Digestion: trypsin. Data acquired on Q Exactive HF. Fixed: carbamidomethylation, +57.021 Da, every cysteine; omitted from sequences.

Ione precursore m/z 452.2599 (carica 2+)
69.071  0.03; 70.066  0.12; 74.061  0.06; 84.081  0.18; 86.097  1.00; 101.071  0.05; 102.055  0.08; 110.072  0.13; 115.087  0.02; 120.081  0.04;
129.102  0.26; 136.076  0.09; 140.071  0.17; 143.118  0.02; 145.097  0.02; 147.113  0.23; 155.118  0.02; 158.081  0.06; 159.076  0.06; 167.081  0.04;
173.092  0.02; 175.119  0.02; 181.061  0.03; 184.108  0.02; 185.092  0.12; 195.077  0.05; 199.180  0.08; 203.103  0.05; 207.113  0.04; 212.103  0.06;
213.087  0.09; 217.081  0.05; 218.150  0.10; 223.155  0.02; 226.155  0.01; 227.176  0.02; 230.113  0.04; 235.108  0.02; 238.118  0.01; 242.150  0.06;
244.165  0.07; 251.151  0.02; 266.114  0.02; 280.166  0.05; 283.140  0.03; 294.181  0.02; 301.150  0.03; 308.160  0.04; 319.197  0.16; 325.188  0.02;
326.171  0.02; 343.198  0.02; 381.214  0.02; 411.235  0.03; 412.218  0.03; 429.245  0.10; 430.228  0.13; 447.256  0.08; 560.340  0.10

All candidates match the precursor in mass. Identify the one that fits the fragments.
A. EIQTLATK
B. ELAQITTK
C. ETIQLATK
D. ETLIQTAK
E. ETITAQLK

D: ETLIQTAK.

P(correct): 0.99
Fragment matches: 74.061 [Imm-T] | 84.081 [Imm-K-NH3] | 86.097 [Imm-L/I] | 101.071 [Imm-Q] | 102.055 [a1] | 129.102 [y1-H2O] | 145.097 [internal TA-CO] | 147.113 [y1] | 173.092 [internal TA] | 199.180 [internal LI-CO] | 203.103 [a2] | 212.103 [internal QT-H2O] | 213.087 [b2-H2O] | 218.150 [y2] | 227.176 [internal LI] | 230.113 [internal QT] | 242.150 [internal IQ] | 283.140 [internal QTA-H2O] | 301.150 [internal QTA] | 319.197 [y3] | 325.188 [internal IQT-H2O] | 326.171 [b3-H2O] | 343.198 [internal IQT] | 429.245 [y4-H2O] | 430.228 [y4-NH3] | 447.256 [y4] | 560.340 [y5]